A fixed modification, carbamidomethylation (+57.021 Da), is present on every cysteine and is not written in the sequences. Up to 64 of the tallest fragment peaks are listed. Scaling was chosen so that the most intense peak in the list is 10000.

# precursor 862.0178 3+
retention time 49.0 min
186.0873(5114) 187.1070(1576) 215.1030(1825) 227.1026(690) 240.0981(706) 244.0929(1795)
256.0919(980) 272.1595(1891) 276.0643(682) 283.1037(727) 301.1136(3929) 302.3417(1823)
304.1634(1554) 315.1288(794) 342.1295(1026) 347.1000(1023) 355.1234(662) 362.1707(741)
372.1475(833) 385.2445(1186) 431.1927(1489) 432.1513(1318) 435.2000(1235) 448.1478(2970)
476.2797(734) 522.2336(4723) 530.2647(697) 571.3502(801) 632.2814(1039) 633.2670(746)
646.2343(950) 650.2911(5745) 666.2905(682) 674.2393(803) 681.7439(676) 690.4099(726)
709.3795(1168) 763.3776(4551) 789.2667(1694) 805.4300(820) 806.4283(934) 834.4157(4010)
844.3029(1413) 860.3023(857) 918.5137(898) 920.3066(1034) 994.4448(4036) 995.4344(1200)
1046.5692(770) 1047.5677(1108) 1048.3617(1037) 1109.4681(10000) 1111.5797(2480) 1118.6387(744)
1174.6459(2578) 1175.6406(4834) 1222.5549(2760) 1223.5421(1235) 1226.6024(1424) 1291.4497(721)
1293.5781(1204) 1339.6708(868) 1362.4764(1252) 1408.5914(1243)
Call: NADM(ox)PEDMQQDAIDCAIQSMER
Reliability: 0.98
Mods: oxidation on M4
Elemental formula: C100H162N30O42S4
Monoisotopic mass: 2583.0346 Da
Bond coverage: 18 of 21
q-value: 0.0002
Protein: Dynein light chain (QR46_1238, A0A132NXD3)
Protein's organism: Giardia duodenalis
Observed mass: 2583.032 Da
Interpreted peaks: 304.1634 = y2, 435.2000 = y3, 522.2336 = y4, 650.2911 = y5, 763.3776 = y6, 834.4157 = y7, 994.4448 = y8, 1109.4681 = y9, 1222.5549 = y10, 1293.5781 = y11, 1408.5914 = y12, 186.0873 = b2, 301.1136 = b3, 448.1478 = b4, 674.2393 = b6, 789.2667 = b7, 920.3066 = b8, 1048.3617 = b9, 1291.4497 = b11, 1362.4764 = b12, 632.2814 = y5-H2O, 633.2670 = y5-NH3, 283.1037 = b3-H2O, 227.1026 = internal PE, 244.0929 = internal QD, 276.0643 = internal DC, 315.1288 = internal QDA, 342.1295 = internal PED, 347.1000 = internal DCA, 372.1475 = internal QQD

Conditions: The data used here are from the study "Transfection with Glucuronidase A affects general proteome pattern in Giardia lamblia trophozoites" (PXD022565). The sample comes from Giardia duodenalis assemblage B. Conditions of this sample: strain: WBC6; material: trophozoites; genotype: wild type (untransfected); medium: modified TYI-S-33. The protease used was trypsin. Fragmentation by HCD; spectra measured on Q Exactive HF.